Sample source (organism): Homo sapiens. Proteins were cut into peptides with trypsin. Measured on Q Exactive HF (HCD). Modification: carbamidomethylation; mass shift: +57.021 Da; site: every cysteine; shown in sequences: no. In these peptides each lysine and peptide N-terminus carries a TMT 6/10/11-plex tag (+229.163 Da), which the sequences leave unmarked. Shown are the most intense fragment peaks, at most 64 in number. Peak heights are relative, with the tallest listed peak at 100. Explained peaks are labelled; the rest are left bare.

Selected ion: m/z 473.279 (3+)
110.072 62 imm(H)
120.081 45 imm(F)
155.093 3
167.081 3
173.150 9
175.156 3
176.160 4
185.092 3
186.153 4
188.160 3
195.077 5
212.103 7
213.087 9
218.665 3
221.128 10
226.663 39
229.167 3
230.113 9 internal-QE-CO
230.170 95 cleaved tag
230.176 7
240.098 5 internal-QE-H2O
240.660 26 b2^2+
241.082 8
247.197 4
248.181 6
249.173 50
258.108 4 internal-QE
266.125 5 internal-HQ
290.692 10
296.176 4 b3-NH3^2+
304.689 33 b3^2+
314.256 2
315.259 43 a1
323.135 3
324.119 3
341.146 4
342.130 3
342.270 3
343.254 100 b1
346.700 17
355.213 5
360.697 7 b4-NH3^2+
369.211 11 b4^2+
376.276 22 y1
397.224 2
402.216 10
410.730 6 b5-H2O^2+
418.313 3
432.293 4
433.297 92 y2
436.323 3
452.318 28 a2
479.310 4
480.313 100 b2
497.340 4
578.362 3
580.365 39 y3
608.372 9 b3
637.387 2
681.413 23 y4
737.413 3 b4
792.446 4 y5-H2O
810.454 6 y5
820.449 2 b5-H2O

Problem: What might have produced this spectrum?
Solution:
* IHQETFGK: 99%

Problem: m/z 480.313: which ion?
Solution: m/z 480.313 is identified as b2, representing the first 2 residues (IH), charge 1+.